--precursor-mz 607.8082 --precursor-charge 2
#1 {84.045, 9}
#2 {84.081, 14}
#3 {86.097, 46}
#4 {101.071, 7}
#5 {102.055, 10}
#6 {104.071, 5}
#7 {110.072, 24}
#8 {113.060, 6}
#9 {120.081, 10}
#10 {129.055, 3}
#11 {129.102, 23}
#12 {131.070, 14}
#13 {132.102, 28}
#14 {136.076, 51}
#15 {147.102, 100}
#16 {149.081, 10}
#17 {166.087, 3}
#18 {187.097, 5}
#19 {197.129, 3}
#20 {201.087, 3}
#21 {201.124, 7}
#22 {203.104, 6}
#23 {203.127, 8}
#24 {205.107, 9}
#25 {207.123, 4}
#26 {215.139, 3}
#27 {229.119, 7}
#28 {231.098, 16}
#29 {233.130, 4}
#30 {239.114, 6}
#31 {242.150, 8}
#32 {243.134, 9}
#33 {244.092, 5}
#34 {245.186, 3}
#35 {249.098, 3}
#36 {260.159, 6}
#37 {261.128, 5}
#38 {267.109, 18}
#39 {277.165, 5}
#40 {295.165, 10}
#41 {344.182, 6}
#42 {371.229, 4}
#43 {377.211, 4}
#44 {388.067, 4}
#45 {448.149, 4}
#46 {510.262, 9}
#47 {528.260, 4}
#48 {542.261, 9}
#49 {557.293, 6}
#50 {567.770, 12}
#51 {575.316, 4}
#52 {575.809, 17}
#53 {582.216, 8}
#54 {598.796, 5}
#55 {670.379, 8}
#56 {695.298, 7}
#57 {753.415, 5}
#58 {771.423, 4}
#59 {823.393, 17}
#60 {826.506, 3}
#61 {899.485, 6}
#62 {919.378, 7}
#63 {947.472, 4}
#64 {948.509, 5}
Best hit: HEAEDLKM(ox)LI [99%]
Modifications: oxidation on M8; Molecular formula: C52H87N13O18S; Calculated mass: 1213.6013 Da; Intensity explained: 33%; Cleavages seen: 6 of 9; Protein match: TIMELESS-interacting protein (TIPIN, Q9BVW5); Residues: 95-104; Protein's organism: Homo sapiens; Stretches of unproven order: H1-E2, A3-D5
Assigned peaks:
86.097	L/I immonium
132.102	y1
110.072	H immonium
267.109	b2
823.393	b7
575.809	precursor-CH4SO^2+
84.081	K-NH3 immonium
102.055	E immonium
542.261	b9^2+
84.045	E-H2O immonium
582.216	b5
695.298	b6
239.114	a2
948.509	y8
245.186	y2
249.098	b2-H2O

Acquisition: Biological source: Homo sapiens. Conditions of this sample: strain: HMy2.C1R transfected with HLA-B*40:02; material: B lymphoblastoid cells; extract: HLA class I-bound peptides (W6/32 immunoaffinity, acid elution). Note that the peptides were measured with no protease digestion. Instrument: Q Exactive (fragmentation by HCD).